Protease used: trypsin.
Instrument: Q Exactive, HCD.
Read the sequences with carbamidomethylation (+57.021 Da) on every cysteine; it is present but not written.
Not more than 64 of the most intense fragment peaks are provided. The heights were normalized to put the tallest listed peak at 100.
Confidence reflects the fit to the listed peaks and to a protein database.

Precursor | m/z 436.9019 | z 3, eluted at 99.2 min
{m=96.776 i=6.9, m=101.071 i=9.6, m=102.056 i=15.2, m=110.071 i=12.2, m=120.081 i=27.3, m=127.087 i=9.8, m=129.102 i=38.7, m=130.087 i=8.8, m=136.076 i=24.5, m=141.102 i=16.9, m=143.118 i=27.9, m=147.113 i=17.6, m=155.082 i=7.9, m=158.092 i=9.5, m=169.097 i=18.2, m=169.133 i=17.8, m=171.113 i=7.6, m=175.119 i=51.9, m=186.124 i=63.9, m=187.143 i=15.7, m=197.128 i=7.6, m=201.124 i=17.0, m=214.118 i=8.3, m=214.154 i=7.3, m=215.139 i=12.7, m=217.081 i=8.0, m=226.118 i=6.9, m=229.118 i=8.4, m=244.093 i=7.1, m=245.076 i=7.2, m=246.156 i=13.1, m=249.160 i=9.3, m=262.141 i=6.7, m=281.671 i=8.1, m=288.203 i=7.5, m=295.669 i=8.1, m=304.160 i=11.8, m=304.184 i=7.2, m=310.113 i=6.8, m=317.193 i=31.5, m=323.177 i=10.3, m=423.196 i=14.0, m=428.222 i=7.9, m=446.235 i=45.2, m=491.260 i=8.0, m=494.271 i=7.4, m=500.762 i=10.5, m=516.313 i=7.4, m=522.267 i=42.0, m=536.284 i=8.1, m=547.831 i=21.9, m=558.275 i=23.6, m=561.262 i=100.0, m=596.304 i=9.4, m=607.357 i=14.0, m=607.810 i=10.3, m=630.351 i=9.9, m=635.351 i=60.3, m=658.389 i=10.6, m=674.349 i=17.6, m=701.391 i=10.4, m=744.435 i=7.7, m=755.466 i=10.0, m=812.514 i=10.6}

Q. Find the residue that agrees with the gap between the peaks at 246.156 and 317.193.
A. For a gap of 71.037, the match is alanine (A), with residue mass 71.037.

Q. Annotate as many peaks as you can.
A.
m/z 102.056: E immonium
m/z 110.071: H immonium
m/z 143.118: a2
m/z 158.092: y1-NH3
m/z 171.113: b2
m/z 175.119: y1
m/z 201.124: ID-CO internal
m/z 217.081: DE-CO internal
m/z 229.118: ID internal
m/z 245.076: DE internal
m/z 246.156: y2
m/z 310.113: GHD internal
m/z 317.193: y3
m/z 423.196: b4
m/z 428.222: y4-H2O
m/z 446.235: y4
m/z 494.271: a5
m/z 522.267: b5
m/z 561.262: y5
m/z 607.357: a6
m/z 635.351: b6
m/z 674.349: y6

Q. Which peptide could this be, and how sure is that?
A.
1. LGHDVLIDEAAR (high)

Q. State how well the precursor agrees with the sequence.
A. Calculation gives m/z 436.9017, hence an error of +0.4 ppm.